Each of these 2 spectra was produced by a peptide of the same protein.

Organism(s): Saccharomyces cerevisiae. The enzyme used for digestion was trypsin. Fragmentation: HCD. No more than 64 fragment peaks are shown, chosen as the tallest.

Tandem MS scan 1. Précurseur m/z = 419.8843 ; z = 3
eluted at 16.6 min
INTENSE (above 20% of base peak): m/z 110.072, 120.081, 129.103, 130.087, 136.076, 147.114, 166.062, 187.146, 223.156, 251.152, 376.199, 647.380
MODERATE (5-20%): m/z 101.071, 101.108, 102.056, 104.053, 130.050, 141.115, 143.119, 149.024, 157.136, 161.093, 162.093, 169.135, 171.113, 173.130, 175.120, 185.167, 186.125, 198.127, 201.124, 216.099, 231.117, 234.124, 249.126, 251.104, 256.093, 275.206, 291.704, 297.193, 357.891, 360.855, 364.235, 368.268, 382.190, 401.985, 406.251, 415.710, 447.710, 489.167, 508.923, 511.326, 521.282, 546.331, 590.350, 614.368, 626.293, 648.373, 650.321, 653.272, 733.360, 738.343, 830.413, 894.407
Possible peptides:
* IHLPM[+15.9949]EDMKK [0.99]
Identified fragments: 101.108 (K immonium), 102.056 (E immonium), 104.053 (M immonium), 110.072 (H immonium), 129.103 (y1-H2O), 130.087 (y1-NH3), 147.114 (y1), 223.156 (a2), 251.152 (b2), 275.206 (y2), 364.235 (b3), 382.190 (y9+++), 406.251 (y3), 415.710 (y7-CH4SO++), 447.710 (y7++), 489.167 (internal-PM[+15.9949]ED), 521.282 (y4), 650.321 (y5), 733.360 (y6-CH4SO), 830.413 (y7-CH4SO), 894.407 (y7)

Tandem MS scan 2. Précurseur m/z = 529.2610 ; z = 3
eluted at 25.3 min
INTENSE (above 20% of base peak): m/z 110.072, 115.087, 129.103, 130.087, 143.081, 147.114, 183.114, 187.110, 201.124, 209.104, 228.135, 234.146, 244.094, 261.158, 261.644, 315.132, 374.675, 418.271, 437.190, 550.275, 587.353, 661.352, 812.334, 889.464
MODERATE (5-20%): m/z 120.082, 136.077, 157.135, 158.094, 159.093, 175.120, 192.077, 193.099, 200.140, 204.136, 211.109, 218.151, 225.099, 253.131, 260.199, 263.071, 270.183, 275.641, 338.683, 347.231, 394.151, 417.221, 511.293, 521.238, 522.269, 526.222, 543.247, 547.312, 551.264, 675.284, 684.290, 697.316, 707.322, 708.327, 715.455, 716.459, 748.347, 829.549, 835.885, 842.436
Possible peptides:
* AHNNIM[+15.9949]DINEAISK [0.99]
Identified fragments: 110.072 (H immonium), 129.103 (y1-H2O), 130.087 (y1-NH3), 147.114 (y1), 200.140 (internal-NI-CO), 201.124 (y4-NH3++), 209.104 (b2), 228.135 (internal-NI), 234.146 (y2), 244.094 (internal-NE), 263.071 (internal-M[+15.9949]D), 275.641 (b5++), 315.132 (internal-NEA), 347.231 (y3), 418.271 (y4), 437.190 (b4), 547.312 (y5), 550.275 (b5), 661.352 (y6), 697.316 (b6), 812.334 (b7), 889.464 (y8)

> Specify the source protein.
Small ribosomal subunit protein uS8m (MRPS8, Q03799).

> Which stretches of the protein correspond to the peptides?
IHLPMEDMKK (99-108), AHNNIMDINEAISK (131-144).

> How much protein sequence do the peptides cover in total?
Of the 155 residues in the protein, the peptides cover 24, or 15%.